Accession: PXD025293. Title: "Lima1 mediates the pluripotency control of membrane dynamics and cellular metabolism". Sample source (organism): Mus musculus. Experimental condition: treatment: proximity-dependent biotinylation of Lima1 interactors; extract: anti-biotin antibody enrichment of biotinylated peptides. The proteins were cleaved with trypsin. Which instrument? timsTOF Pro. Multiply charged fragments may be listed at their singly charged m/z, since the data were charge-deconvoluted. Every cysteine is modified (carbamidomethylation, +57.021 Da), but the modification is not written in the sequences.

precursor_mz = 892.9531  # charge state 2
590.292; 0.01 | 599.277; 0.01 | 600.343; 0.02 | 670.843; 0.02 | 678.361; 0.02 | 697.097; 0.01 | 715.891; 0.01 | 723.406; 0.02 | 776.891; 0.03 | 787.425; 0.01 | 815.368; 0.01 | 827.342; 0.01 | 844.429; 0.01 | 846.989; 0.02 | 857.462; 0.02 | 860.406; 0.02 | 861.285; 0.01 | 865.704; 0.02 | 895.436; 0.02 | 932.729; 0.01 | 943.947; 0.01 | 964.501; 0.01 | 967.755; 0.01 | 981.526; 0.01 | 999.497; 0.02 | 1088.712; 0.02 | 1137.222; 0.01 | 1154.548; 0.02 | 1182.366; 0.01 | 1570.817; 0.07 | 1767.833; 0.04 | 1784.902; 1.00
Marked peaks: 600.343 (y5); 857.462 (y7 +AW); 678.361 (y11²⁺); 1570.817 (y13 +SQ); 815.368 (b7); 999.497 (b9 +LA); 776.891 (y13-H2O²⁺); 1784.902 (prec)
Possible sequences:
1) VDSQFTHLAWINTPR - 0.85
Modifications: none
Molecular formula: C81H121N23O23
Calculated monoisotopic mass: 1783.9006 Da
Precursor mass error: -5.0 ppm
Bonds covered: 6 of 14
Measured neutral mass: 1783.892 Da